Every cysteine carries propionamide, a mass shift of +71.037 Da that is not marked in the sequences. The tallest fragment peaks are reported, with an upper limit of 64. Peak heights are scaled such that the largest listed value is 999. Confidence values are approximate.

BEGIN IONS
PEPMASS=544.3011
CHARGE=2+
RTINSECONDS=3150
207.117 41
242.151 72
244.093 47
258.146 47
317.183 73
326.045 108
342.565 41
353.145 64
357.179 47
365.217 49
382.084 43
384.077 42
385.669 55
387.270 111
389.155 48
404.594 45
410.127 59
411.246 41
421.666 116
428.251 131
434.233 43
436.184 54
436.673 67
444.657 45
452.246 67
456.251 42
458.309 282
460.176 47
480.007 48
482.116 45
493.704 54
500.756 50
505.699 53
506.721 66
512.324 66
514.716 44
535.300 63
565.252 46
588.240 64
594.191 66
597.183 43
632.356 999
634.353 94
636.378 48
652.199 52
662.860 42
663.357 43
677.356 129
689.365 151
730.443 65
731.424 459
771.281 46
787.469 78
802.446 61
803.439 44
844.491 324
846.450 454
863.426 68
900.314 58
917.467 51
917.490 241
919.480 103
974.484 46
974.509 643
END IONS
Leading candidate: LGADVCAVLR
ID confidence: very strong, 99%
Also possible: n/a
Modified residues: only the fixed ones | Formula: C46H82N14O14S | Theoretical neutral mass: 1086.5856 Da | Matched intensity: 52% | Protein: Phosphomevalonate kinase (PMVK, Q15126) | Position in protein: 33-42 | Taxon: Homo sapiens | Order not fixed by the main ion series: V8-R10
Explained peaks: 242.151 b3, 244.093 int. GAD, 357.179 b4, 387.270 y3, 428.251 a5, 456.251 b5, 458.309 y4, 535.300 precursor-H2O++, 632.356 y5, 731.424 y6, 846.450 y7, 917.490 y8, 974.509 y9

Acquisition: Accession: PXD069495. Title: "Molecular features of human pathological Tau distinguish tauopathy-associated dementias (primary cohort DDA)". This one is from Homo sapiens. Proteolysis: trypsin. Which instrument? timsTOF Pro.